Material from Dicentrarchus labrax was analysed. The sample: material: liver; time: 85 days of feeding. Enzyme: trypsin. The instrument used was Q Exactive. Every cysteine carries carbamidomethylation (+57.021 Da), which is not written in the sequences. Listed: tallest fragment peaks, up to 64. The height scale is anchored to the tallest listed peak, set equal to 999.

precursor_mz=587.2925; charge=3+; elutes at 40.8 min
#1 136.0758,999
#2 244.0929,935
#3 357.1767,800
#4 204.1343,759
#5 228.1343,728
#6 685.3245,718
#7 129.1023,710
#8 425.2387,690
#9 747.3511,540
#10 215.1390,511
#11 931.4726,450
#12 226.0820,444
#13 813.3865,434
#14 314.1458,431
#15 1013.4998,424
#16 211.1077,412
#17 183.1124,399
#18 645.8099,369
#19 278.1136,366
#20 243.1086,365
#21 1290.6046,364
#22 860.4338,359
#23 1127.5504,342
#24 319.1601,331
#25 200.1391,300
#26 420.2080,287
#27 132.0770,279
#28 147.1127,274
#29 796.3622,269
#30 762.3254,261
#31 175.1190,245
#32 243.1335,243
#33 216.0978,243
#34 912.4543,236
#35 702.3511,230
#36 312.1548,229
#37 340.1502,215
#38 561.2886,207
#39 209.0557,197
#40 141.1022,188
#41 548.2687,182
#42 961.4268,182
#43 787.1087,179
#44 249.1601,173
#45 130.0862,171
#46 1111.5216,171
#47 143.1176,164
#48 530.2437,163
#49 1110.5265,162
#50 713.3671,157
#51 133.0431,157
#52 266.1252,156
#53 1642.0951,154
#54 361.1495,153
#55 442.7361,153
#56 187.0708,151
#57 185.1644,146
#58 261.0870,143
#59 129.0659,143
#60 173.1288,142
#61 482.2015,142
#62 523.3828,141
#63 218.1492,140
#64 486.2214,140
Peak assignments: 129.1023 y1-H2O, 130.0862 y1-NH3, 136.0758 imm. Y, 147.1127 y1, 200.1391 a2, 204.1343 y2, 211.1077 b2-NH3, 215.1390 internal EI-CO, 216.0978 internal NT, 226.0820 internal NE-H2O, 228.1343 b2, 243.1335 internal EI, 244.0929 internal NE, 266.1252 y5-NH3 2+, 278.1136 internal YN, 319.1601 y3, 340.1502 b3-NH3, 357.1767 b3, 420.2080 y4, 482.2015 internal HQTD, 548.2687 y5, 645.8099 y11 2+, 685.3245 y6, 702.3511 y12 2+, 796.3622 y7-NH3, 813.3865 y7, 912.4543 y8, 1013.4998 y9, 1110.5265 y10-NH3, 1111.5216 y10-NH3 M+1, 1127.5504 y10, 1290.6046 y11
Leading candidate: INEIYNTVQHQTDGK
Certainty: very strong
PTMs: none; Molecular formula: C75H118N22O27; Matched intensity: 63%; Bonds covered: 13 of 14